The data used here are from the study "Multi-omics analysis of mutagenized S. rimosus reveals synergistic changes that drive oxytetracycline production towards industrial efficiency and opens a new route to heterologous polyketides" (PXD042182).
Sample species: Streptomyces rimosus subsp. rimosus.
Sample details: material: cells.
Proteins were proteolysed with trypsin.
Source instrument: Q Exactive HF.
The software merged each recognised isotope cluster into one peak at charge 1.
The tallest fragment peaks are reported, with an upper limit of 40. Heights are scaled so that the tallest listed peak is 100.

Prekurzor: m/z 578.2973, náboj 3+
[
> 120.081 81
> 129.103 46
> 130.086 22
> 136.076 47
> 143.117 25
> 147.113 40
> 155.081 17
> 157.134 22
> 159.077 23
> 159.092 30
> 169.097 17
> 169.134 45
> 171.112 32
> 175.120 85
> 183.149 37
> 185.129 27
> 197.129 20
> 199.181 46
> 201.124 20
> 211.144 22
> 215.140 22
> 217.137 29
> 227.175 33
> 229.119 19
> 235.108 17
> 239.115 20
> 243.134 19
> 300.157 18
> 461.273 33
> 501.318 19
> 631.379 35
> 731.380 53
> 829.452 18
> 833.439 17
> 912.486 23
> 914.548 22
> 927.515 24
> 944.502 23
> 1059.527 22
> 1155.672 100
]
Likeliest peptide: LMNELLDASN(+0.98)GLGASVK
Confidence in the match: highly likely, 85%
Also possible: another sequence or form (less likely, 15%)
Mods: deamidation on N10
Calculated mass: 1731.8713 Da
Cleavages seen: 4 of 16
From protein: Small ribosomal subunit protein uS7 (rpsG, A0ABY3Z3I8)
Position in protein: 120-136
Ion assignments: y1 +K 147.11 | y5 461.27 | y7 +GL 631.38 | y9 +SN(+0.98) 833.44 | y1-H2O 129.10 | y1-NH3 130.09 | a2 217.14